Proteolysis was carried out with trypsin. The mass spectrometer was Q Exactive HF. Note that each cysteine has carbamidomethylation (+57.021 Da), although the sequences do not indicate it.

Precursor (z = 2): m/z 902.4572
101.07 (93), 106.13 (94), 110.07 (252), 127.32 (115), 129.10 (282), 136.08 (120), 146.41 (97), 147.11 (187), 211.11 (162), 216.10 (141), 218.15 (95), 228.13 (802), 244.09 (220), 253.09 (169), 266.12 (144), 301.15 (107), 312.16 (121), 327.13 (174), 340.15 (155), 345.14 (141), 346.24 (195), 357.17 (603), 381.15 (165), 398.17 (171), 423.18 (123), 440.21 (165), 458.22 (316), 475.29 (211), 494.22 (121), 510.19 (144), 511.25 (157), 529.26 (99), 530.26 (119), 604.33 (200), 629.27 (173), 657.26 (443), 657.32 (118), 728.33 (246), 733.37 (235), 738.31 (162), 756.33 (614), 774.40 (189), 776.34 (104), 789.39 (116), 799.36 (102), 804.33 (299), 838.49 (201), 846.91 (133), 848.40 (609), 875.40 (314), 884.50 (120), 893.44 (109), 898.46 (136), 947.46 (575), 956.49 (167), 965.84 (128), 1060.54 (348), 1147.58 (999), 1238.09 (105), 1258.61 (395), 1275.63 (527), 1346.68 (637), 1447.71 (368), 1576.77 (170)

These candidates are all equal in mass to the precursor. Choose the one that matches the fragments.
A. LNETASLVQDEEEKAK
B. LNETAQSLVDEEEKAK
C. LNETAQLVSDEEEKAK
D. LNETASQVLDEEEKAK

Final answer: B, LNETAQSLVDEEEKAK.

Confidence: confident, 99%
Interpreted peaks:
147.11 → y1
218.15 → y2
346.24 → y3
475.29 → y4
604.33 → y5
733.37 → y6
848.40 → y7
947.46 → y8
1060.54 → y9
1147.58 → y10
1275.63 → y11
1346.68 → y12
1447.71 → y13
1576.77 → y14
228.13 → b2
357.17 → b3
458.22 → b4
529.26 → b5
657.32 → b6
956.49 → b9
129.10 → y1-H2O
1258.61 → y11-NH3
211.11 → b2-NH3
340.15 → b3-NH3
440.21 → b4-H2O
511.25 → b5-H2O
893.44 → precursor-H2O(2+)
216.10 → int. QS
244.09 → int. NE
301.15 → int. TAQ
327.13 → int. NET-H2O
345.14 → int. NET
101.07 → Imm-Q